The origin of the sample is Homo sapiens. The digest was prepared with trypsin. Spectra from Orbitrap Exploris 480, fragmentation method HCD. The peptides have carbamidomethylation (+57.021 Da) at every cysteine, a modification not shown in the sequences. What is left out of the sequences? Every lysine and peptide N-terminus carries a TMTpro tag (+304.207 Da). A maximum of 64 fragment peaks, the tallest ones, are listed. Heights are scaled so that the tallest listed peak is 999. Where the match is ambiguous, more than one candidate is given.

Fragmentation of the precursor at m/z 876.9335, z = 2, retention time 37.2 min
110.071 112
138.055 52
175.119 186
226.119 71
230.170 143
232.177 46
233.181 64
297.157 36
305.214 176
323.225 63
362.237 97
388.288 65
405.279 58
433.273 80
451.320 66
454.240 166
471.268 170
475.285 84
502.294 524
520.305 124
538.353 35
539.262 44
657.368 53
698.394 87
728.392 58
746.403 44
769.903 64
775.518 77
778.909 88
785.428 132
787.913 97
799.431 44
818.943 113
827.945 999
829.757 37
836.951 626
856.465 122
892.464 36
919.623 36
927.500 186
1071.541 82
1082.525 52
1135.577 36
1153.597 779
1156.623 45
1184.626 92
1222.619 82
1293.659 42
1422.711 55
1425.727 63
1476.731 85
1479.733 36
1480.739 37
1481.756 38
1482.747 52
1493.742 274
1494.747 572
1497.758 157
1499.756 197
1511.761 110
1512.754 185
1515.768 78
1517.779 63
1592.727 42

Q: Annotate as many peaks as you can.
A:
mz,ion
175.119,y1
226.119,int. PQ
297.157,int. PQA
305.214,cleaved tag
362.237,b1
405.279,a2
433.273,b2
454.240,y4-NH3
471.268,y4
502.294,b3-H3PO4
698.394,y7
728.392,b5-H3PO4
785.428,y8
799.431,b6-H3PO4
827.945,precursor-H3PO4++
856.465,y9
927.500,y10
1071.541,b10-H3PO4
1135.577,y12-H2O
1153.597,y12
1184.626,b11-H3PO4
1222.619,y13-H3PO4
1293.659,y14-H3PO4

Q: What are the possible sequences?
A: GAS(ph)PEAASGGLPQAR
Estimated probability: 0.99

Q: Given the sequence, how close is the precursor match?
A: Using the theoretical m/z of 876.9337, one obtains an error of -0.2 ppm.

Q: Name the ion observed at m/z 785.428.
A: The ion observed at m/z 785.428 is y8. It represents the last 8 residues (SGGLPQAR), charge 1+.

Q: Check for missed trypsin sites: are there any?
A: Zero.